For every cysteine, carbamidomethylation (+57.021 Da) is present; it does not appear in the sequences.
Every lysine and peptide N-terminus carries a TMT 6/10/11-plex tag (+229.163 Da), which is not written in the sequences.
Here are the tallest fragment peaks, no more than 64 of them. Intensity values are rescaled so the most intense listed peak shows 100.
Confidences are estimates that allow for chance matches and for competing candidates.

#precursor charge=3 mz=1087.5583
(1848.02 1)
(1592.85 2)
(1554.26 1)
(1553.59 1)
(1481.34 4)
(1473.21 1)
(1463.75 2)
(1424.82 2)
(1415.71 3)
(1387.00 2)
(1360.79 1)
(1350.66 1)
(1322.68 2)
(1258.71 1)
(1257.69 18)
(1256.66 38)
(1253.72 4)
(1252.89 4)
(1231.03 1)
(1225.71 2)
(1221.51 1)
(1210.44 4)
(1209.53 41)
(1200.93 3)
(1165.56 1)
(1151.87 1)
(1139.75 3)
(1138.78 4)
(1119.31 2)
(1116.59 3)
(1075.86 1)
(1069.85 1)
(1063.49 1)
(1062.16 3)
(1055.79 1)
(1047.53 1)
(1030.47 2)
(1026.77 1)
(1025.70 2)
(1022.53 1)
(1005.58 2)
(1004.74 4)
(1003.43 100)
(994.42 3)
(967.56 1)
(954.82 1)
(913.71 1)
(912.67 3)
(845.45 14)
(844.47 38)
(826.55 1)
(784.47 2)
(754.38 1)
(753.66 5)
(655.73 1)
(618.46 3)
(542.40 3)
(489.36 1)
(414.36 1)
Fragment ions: y(6) (618.46), y(8) +PE (844.47), y(12) (1256.66), y(20)^2+ (1062.16), b(2) +AL (414.36), b(3) +Q (542.40), b(5) +LE (784.47), b(6) +Q (912.67), b(7) +L (1025.70), b(8) +L (1138.78), b(9) +N (1252.89), b(11)^2+ +PR (753.66), b(16)^2+ (1003.43), b(20)^2+ (1209.53), b(23)^2+ +PEE (1387.00), b(25)-18^2+ (1463.75), y(8) 13C (845.45), b(6) 13C (913.71), b(7) 13C (1026.77), b(8) 13C (1139.75), b(9) 13C (1253.72)
Possible sequences:
  ALQLEQLLNPRPSEADPEADPEEATAAR (99%)
Molecular formula: C136[13C]4H227N38[15N]O50 | Theoretical neutral mass: 3259.6524 Da | Explained intensity: 76% | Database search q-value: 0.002 | From protein: Protein AATF (AATF, Q9NY61) | Measured neutral mass: 3259.653 Da | Specificity: one end was not made by the enzyme

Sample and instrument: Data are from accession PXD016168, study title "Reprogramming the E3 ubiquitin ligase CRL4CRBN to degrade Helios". The sample was sourced from Homo sapiens. Sample conditions: run type: fraction series; strain: Jurkat; material: cells; health: T-cell acute lymphoblastic leukemia cell line; time: 4 hours; tmt channels: vehicle (DMSO) x3, ALV1 1 µM, ALV2 1 µM; fraction: 10. Protease: trypsin. The instrument in this experiment was Orbitrap Fusion Lumos; ions were fragmented by CID. Fragment masses are of low resolution, good to about 0.5 m/z.